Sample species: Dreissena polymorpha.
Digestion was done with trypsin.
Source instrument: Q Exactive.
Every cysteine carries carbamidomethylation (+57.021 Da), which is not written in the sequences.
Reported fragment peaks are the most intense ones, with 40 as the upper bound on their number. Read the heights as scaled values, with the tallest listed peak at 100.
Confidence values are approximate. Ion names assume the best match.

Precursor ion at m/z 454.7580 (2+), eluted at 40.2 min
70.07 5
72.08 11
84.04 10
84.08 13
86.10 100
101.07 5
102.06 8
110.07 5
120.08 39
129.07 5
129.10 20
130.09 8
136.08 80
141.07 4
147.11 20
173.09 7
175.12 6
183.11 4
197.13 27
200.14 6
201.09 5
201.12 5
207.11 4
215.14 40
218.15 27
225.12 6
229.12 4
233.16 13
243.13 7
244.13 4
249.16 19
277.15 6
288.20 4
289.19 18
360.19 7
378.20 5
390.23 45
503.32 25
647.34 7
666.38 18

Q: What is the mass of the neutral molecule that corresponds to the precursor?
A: Applying (m/z − 1.00728) × 2 yields 907.501 Da.

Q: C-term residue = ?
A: Lysine, i.e. K.

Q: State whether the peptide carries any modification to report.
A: No, none.

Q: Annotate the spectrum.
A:
y1 +K	147.11
y2 +A	218.15
y3 +A	289.19
y4 +T	390.23
y5 +I	503.32
y6 +Y	666.38
b2 +EL	243.13
y1-H2O	129.10
y1-NH3	130.09
y2-H2O	200.14
y2-NH3	201.12
b2-H2O	225.12
a1	102.06
a2	215.14
a3	378.20
TA internal	173.09
TAA internal	244.13
LY-CO internal	249.16
LY internal	277.15
immonium E-H2O	84.04
immonium K-NH3	84.08
immonium L/I	86.10
immonium Y	136.08

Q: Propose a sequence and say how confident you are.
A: ELYITAAK
Confidence in the match: confident, 99%